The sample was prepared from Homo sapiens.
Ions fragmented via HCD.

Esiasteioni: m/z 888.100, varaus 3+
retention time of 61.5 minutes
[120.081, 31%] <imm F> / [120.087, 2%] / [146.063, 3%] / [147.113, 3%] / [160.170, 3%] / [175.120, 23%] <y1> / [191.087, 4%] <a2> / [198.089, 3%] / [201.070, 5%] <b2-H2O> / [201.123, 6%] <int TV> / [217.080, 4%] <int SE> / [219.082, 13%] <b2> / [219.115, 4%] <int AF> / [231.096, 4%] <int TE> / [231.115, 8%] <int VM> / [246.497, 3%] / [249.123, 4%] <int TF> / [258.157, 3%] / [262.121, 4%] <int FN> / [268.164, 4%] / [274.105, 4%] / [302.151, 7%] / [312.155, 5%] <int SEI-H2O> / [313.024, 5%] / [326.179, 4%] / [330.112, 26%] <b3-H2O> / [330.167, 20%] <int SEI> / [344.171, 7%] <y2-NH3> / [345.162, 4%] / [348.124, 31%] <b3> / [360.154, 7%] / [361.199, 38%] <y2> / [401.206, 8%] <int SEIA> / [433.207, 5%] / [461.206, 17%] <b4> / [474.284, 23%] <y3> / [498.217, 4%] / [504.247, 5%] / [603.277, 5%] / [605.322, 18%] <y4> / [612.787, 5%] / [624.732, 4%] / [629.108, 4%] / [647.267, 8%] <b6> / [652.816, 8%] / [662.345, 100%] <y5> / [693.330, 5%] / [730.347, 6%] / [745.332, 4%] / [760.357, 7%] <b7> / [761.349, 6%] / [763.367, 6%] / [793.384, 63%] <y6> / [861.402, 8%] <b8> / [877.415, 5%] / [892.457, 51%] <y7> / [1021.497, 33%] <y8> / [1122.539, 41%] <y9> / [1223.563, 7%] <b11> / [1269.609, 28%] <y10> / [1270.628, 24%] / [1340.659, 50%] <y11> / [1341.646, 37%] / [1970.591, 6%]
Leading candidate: MSEIADLTFNTVAFTEVMGMLWR
Chance of being right: 0.99
Mods: none | Chemical formula: C119H184N28O35S3 | Bond coverage: 18 of 22 | From protein: Epsin-3 (EPN3, Q9H201) | Precursor neutral mass: 2661.278 Da | Order not fixed by the main ion series: M1-S2, A5-D6, F9-T11